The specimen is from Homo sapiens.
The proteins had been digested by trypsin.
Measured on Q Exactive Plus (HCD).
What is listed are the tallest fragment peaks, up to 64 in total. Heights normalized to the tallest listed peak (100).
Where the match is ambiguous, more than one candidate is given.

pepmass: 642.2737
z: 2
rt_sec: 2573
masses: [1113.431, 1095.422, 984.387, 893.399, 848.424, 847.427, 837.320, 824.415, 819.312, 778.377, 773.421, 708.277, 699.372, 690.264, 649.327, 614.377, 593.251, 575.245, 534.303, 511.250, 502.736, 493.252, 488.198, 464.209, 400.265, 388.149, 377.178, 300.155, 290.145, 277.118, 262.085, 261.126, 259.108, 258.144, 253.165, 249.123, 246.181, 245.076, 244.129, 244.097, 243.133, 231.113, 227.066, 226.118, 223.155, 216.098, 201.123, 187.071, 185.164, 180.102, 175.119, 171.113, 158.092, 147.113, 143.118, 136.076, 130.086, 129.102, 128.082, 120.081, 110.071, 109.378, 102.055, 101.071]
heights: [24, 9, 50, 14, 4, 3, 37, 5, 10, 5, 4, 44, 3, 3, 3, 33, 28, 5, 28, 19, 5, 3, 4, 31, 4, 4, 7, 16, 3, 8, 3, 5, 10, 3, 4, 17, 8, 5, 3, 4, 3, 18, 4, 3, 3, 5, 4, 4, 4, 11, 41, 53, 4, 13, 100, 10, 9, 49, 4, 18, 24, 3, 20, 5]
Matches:
  GIEFEDESSDR, probability 99%
Modifications: none; Elemental formula: C52H78N14O24; Error: +1.2 ppm
Fragment ions: 102.06 E immonium; 120.08 F immonium; 143.12 a2; 158.09 y1-NH3; 171.11 b2; 175.12 y1; 227.07 int(ED-H2O); 243.13 int(IE); 245.08 int(ED); 249.12 int(EF-CO); 259.11 int(EF-H2O); 277.12 int(EF); 290.15 y2; 300.16 b3; 377.18 y3; 464.21 y4; 575.25 y5-H2O; 593.25 y5; 690.26 y6-H2O; 708.28 y6; 819.31 y7-H2O; 837.32 y7; 984.39 y8; 1095.42 y9-H2O; 1113.43 y9